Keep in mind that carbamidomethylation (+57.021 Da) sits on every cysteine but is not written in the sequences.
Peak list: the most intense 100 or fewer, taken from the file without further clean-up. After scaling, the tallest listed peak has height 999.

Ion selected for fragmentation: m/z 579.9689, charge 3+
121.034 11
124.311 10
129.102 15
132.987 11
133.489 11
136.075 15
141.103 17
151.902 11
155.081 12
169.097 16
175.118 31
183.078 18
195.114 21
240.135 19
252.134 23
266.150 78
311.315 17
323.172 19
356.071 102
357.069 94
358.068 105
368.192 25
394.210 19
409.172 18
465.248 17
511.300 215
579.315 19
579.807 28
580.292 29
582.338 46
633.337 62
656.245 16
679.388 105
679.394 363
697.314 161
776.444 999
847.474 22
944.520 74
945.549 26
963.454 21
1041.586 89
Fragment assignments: y1 +R 175.118, y5 511.300, y6 +A 582.338, y7 +P 679.388, y8 +P 776.444, y9 +A 847.474, y10 +P 944.520, y11 +P 1041.586, b8 697.314, b2-H2O 183.078, b4-H2O 409.172, int. PA-CO 141.103, int. GP 155.081, int. PA 169.097, int. PP 195.114, int. PAA 240.135, int. GPP 252.134, int. PPA 266.150, int. AGPP 323.172, int. PAAAG 368.192, int. PAAAGP 465.248
Candidate sequences:
- EAEPAAAGPPAPPAPPAAR: 0.90
Mods: none; Error: +0.2 ppm; Backbone bonds with an ion: 8 of 18; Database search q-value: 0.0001; Taxon: Trichoplusia ni; Precursor neutral mass: 1736.885 Da; Residues whose order the peaks leave open: E1-G8, P15-A18

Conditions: Species listed for the study: Spodoptera frugiperda and Trichoplusia ni. Recorded for this sample: strain: High Five; material: cells; extract: tryptic peptides, high pH reversed-phase prefractionated; method: MaxQuant Andromeda peak list, HCD FTMS. Protease for the digest: trypsin. Fragments with a clear isotope pattern were recalculated as singly charged ions.